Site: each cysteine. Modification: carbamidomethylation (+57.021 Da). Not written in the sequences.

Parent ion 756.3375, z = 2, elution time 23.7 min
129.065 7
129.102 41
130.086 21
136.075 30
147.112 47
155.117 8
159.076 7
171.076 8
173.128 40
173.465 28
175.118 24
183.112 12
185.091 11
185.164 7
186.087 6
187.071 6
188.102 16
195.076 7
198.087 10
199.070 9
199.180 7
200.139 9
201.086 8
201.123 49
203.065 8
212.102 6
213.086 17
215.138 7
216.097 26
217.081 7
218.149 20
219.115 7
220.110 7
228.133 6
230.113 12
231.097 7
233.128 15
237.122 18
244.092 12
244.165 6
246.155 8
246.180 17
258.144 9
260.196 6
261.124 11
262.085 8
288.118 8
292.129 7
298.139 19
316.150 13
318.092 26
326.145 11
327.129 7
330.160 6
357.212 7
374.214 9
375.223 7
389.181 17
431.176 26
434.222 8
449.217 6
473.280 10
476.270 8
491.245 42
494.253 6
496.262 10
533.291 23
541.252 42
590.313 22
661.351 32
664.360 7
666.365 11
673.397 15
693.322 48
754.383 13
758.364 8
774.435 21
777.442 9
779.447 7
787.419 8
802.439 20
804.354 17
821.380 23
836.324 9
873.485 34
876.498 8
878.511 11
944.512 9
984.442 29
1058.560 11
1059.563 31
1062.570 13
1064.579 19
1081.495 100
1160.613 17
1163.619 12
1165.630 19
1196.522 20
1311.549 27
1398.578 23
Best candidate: LSDDPYQCGTEVK
Confidence in the match: 99%
Molecular formula: C63H98N16O25S
Calculated monoisotopic mass: 1510.6610 Da
Precursor error: -0.3 ppm
Intensity explained: 45%
Bond coverage: 12 of 12
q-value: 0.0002
Residues whose order the peaks leave open: none
Assignments:
147.11	y_1 +K
246.18	y_2 +V
375.22	y_3 +E
476.27	y_4 +T
533.29	y_5 +G
693.32	y_6 +C
821.38	y_7 +Q
984.44	y_8 +Y
1081.50	y_9 +P
541.25	y_9(2+)
1196.52	y_10 +D
1311.55	y_11 +D
1398.58	y_12 +S
201.12	b_2 +LS
316.15	b_3 +D
431.18	b_4 +D
129.10	y_1-H2O
130.09	y_1-NH3
357.21	y_3-H2O
804.35	y_7-NH3
183.11	b_2-H2O
298.14	b_3-H2O
173.13	a_2
288.12	int(GTE)
318.09	int(SDD)
389.18	int(PYQ)
136.08	immonium Y

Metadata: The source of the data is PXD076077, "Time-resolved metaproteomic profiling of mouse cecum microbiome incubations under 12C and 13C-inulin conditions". Proteins were cut into peptides with trypsin. These are HCD spectra acquired on Orbitrap Fusion.